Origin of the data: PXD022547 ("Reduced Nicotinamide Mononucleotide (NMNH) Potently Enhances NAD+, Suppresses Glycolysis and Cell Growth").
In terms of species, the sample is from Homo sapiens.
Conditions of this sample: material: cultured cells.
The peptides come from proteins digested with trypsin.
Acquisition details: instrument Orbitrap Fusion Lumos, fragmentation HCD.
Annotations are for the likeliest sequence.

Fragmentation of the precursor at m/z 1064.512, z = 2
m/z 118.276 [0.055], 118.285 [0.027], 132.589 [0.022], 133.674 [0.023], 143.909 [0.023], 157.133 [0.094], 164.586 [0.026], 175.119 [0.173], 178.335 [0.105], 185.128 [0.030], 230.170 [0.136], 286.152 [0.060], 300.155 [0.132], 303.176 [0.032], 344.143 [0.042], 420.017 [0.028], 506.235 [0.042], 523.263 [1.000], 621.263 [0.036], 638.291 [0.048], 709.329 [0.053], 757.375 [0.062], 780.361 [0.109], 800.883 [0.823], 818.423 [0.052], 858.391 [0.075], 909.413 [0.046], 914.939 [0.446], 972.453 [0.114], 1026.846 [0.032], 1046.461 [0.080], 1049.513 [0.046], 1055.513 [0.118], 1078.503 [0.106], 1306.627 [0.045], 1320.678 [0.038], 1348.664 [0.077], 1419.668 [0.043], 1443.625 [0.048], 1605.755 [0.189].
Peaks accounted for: {"y1": 175.12, "y2": 303.18, "y4": 523.26, "y5": 638.29, "y6": 709.33, "y7": 780.36, "y8": 909.41, "y11++": 757.38, "y12++": 800.88, "y13++": 858.39, "y14++": 914.94, "y15++": 972.45, "b2": 185.13, "b3": 300.16, "b10": 1348.66, "b13": 1605.76, "y2-NH3": 286.15, "y4-NH3": 506.24, "y5-NH3": 621.26, "a2": 157.13, "parent-H2O++": 1055.51, "DLD internal": 344.14, "tag ion": 230.17}
Interpretation: ALDLDSSC[Carbamidomethyl]K[TMT6plex]EAADGYQR
How sure: 99%
Modifications: carbamidomethylation on C8 and a TMT 6/10/11-plex tag on K9
Formula: C85[13C]4H143N24[15N]O33S
Theoretical neutral mass: 2127.0105 Da
Share of listed intensity explained: 83%
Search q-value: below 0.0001
Species: Homo sapiens
Neutral mass: 2127.009 Da
Order not fixed by the main ion series: A1-L2, S7-K9, G14-Y15